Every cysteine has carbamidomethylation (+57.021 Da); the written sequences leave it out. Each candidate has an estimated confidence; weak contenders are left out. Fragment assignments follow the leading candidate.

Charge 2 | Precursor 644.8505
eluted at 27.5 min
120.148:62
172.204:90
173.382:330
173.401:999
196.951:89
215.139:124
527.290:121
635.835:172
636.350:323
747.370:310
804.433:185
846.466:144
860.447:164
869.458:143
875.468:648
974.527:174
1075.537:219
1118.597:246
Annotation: 875.468 [y8], 1118.597 [y11], 804.433 [y7], 974.527 [y9], 635.835 [prec-H2O++]
Peptide call: VASGVADVCIVAK, highly likely
Mods: only the fixed ones | Calculated monoisotopic mass: 1287.6857 Da | Precursor mass error: +0.6 ppm | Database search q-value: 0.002 | Taxon: Ferrimicrobium acidiphilum | Precursor neutral mass: 1287.686 Da | Specificity: one end was not made by the enzyme | Order not fixed by the main ion series: V1-A2, S3-G4, D7-K13

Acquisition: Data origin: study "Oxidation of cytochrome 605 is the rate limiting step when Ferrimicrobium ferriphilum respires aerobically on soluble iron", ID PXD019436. The analysed material came from Ferrimicrobium acidiphilum DSM 19497. Recorded for this sample: run type: fraction series; strain: DSM 19497; material: cells; fraction: basic reverse phase fraction 08. The enzyme used for digestion was trypsin. Spectra were acquired by HCD fragmentation; the instrument was Orbitrap Fusion.